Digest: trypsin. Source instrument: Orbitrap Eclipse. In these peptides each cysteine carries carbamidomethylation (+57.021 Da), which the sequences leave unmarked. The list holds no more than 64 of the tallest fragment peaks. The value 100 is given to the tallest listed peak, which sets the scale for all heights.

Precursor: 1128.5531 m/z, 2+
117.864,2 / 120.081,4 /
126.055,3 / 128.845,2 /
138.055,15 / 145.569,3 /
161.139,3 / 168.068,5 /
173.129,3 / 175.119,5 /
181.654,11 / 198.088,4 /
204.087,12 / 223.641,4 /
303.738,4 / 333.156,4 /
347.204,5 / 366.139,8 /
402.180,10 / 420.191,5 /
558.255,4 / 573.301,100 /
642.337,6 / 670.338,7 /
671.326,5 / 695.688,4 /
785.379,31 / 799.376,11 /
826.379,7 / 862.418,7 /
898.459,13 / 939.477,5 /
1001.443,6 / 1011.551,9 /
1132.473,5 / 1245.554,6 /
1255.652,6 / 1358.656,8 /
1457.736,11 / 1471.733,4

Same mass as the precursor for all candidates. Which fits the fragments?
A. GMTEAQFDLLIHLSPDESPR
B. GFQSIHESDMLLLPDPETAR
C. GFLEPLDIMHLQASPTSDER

B fits best. Matched b and y ions: 1 for A, 18 for B and 1 for C.

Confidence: 99%
Peak labels: 573.301 y5; 785.379 y7; 898.459 y8; 799.376 b7; 1457.736 y13; 402.180 b4-H2O; 1011.551 y9; 1358.656 b12; 670.338 b6; 862.418 y15(2+); 642.337 a6; 1245.554 b11; 1255.652 y11; 1001.443 b9; 347.204 y3; 1132.473 b10; 175.119 y1; 420.191 b4; 333.156 b3; 1471.733 b13; 120.081 imm. F